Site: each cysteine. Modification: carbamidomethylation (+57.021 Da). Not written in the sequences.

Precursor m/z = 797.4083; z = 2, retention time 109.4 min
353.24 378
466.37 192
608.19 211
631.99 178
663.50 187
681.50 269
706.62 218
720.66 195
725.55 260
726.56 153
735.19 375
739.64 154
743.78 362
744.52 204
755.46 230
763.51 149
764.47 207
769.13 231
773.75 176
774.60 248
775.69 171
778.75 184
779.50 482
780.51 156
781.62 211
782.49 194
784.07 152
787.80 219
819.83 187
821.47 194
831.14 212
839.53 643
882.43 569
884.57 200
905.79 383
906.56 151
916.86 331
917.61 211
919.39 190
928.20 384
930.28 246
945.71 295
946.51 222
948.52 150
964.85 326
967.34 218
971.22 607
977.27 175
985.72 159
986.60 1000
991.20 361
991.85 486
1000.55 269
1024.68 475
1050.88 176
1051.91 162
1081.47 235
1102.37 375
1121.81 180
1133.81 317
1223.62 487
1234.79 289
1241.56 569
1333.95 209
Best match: MEVTFFGTSAGLPTK(+8)
ID confidence: high
Also possible: none found
Theoretical neutral mass: 1592.8000 Da; Precursor mass error: +1.3 ppm; Intensity explained: 29%; Protein match: Ribonuclease Z (rnz, A6QH51)
What each peak is: y3 = 353.24; y4 = 466.37; y7 = 681.50; y8 = 782.49; y9 = 839.53; y10 = 986.60; y11 = 1133.81; y12 = 1234.79; b6 = 755.46; b9 = 1000.55; b12 = 1241.56; y7-18 = 663.50; y8-18 = 764.47; b12-18 = 1223.62

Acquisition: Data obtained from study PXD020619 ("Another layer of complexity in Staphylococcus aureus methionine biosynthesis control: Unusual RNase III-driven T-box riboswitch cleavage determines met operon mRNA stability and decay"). Source species: Staphylococcus aureus subsp. aureus str. Newman. The peptides result from digestion with trypsin. The spectra were recorded with CID fragmentation. Low-resolution MS/MS; allow 0.5 m/z on fragment masses.